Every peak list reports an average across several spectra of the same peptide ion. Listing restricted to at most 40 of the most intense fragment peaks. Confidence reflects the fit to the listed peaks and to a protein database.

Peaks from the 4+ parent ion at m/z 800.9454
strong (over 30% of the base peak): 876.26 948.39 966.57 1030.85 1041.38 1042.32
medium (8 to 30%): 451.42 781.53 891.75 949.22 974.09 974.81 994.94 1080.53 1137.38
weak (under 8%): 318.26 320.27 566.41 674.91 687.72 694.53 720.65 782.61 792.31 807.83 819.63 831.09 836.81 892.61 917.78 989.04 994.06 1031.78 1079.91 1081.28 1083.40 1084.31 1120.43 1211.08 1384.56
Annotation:
451.42	y1 +K(itraq8)
566.41	y2 +D
694.53	y3 +Q
781.53	y4 +S
819.63	b11++
876.26	b12++ +L
974.09	b14++ +PV
1030.85	b15++ +I
1080.53	b16++ +V
1137.38	b17++ +N
First choice: (itraq8)-LLEPQDC(cam)VQHILPVIVNFSQDK(itraq8) 90%
PTMs: an iTRAQ 8-plex tag on the N-terminus, carbamidomethylation on C7 and an iTRAQ 8-plex tag on K22
Theoretical neutral mass: 3199.7525 Da
Bonds covered: 10 of 21
Source protein: Serine/threonine-protein phosphatase 2A 65 kDa regulatory subunit A beta isoform (PP2AA2, Q38950)
Protein positions: 232-253
Organism: Arabidopsis thaliana

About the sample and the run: The sample derives from Arabidopsis thaliana. Method used for fragmentation: CID. The fragment scans are low resolution (about ±0.5 m/z).